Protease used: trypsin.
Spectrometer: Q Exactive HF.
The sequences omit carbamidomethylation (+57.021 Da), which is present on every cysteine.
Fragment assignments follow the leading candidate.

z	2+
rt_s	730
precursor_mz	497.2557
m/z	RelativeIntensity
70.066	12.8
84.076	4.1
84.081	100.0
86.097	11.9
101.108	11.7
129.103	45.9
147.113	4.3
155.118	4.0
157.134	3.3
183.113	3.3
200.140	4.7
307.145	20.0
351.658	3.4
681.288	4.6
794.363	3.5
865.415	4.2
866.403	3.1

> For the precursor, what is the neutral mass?
First m/z − 1.00728, then × 2: 992.497 Da.

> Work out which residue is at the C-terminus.
Lysine, written K.

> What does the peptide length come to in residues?
Its length is 9 residues.

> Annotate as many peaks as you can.
147.113 y1 +K; 307.145 y2 +C; 681.288 y6; 865.415 y8 +AI; 200.140 b2 +KA; 129.103 y1-H2O; 183.113 b2-NH3; 101.108 a1; 84.081 K-NH3 immonium; 86.097 L/I immonium

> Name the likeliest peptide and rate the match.
KAISATDCK (prob. 99%)

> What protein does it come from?
Venom protein (A0A646QCV0, Hemiscolopendra marginata), residues 33 to 41.

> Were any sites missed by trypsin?
1, on the C-terminal side of K1.

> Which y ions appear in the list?
y1, y2, y6 and y8.

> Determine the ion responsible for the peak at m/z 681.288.
What appears at m/z 681.288 is y6, namely the last 6 residues (SATDCK), charge 1+.